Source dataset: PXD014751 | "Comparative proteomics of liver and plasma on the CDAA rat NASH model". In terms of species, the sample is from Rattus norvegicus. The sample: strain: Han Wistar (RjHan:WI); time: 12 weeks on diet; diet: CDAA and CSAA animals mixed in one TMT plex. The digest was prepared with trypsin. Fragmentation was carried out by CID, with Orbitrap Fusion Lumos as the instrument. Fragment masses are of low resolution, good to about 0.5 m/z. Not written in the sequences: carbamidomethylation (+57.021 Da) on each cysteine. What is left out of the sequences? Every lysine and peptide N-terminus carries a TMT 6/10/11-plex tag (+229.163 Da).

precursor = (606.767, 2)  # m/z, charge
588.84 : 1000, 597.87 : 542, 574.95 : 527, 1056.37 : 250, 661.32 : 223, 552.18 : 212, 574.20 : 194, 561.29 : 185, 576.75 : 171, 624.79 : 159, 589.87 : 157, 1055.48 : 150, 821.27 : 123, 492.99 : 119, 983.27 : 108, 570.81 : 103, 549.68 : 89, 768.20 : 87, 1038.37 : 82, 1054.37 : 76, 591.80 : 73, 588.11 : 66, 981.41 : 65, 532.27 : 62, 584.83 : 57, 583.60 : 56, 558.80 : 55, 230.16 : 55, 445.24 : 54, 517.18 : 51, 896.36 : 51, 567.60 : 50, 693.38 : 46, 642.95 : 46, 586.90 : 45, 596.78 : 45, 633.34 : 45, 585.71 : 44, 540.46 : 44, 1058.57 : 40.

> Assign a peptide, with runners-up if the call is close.
SQSECCGR (99%)

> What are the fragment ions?
597.87 prec-18(2+) | 661.32 b4 | 552.18 y4 | 821.27 b5 | 768.20 y6 | 1038.37 b7 | 981.41 b6 | 532.27 b3 | 445.24 b2 | 896.36 y7 | 633.34 a4

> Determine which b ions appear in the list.
b2, b3, b4, b5, b6 and b7.